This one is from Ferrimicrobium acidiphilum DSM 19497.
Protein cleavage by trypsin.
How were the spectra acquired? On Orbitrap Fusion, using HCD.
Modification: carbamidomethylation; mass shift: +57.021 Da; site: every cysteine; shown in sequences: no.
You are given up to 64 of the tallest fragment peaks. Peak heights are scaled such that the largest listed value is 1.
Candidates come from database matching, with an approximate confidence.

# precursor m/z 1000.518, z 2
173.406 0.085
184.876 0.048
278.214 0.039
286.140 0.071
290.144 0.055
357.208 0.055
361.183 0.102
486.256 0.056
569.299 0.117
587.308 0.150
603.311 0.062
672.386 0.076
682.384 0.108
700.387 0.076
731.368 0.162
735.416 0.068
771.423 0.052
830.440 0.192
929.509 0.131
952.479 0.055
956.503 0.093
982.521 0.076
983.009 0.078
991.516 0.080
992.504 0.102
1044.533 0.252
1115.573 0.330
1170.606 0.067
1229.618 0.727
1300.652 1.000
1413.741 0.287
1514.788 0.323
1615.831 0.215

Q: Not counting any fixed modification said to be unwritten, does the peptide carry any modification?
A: Negative.

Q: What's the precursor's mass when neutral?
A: Applying (m/z − 1.00728) × 2 yields 1999.021 Da.

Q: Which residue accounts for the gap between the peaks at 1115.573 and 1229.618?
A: That is a gap of 114.045, so it matches asparagine (N) (residue mass 114.043).

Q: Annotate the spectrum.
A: 290.144 y2 +DR | 361.183 y3 +A | 603.311 y5 +EI | 731.368 y6 +Q | 830.440 y7 +V | 929.509 y8 +V | 1044.533 y9 +D | 1115.573 y10 +A | 1229.618 y11 +N | 1300.652 y12 +A | 1413.741 y13 +L | 1514.788 y14 +T | 1615.831 y15 +T | 286.140 b3 +LGD | 486.256 b5 +VT | 587.308 b6 +T | 700.387 b7 +L | 771.423 b8 +A | 956.503 b10 +NA | 1170.606 b12 +DV | 569.299 b6-H2O | 682.384 b7-H2O | 991.516 parent-H2O++

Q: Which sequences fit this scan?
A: LGDVTTLANADVVQEIADR - near certain

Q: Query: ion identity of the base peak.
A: At m/z 1300.652 the ion is y12, which denotes the last 12 residues (ANADVVQEIADR), charge 1+.